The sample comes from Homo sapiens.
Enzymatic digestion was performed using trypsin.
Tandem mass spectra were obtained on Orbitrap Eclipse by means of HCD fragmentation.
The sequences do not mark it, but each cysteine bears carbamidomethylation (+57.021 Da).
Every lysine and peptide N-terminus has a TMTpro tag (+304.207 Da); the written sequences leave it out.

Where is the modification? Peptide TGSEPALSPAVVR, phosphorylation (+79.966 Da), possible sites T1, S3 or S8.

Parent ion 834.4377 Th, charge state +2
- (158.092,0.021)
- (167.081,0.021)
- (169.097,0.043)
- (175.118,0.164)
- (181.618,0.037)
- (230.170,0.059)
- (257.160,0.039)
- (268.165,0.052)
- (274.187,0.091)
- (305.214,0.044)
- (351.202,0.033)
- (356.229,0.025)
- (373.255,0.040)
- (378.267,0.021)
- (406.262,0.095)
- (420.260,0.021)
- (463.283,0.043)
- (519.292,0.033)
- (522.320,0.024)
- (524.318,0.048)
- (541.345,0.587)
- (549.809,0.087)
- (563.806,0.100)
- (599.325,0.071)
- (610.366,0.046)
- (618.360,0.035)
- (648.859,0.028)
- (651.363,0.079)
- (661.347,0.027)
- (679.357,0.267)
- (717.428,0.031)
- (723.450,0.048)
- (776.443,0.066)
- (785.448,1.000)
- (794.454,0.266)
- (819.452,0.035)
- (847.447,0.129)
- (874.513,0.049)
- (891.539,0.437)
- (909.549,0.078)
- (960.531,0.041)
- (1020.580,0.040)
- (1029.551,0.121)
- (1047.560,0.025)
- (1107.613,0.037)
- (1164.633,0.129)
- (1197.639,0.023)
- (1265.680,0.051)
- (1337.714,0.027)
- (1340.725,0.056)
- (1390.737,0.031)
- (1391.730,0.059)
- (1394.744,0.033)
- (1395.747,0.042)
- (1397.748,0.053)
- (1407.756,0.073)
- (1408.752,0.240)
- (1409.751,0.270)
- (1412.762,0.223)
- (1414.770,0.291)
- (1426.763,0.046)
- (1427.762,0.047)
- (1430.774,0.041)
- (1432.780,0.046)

Judged by b4 at 679.357, b6 at 847.447 and b7 at 960.531, the fit is to S8 and not to S3. ion(s): b1 at 406.262, b4 at 679.357 and b6 at 847.447 | fits: S8 | does not fit: T1. The modification sits at S8, so the peptide is TGSEPALS[+79.9663]PAVVR.

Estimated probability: 99%
Assigned peaks:
  158.092 y1-NH3
  169.097 internal-PA
  175.118 y1
  257.160 y2-NH3
  268.165 internal-PAV
  274.187 y2
  305.214 intact tag
  356.229 y3-NH3
  373.255 y3
  378.267 a1
  406.262 b1
  463.283 b2
  522.320 a3
  524.318 y5-NH3
  541.345 y5
  610.366 y6-H3PO4
  651.363 a4
  661.347 b4-H2O
  679.357 b4
  723.450 y7-H3PO4
  785.448 prec-H3PO4^2
  819.452 a6
  847.447 b6
  891.539 y9-H3PO4
  960.531 b7
  1020.580 y10-H3PO4
  1029.551 b8-H3PO4
  1107.613 y11-H3PO4
  1164.633 y12-H3PO4
  1197.639 b10-H3PO4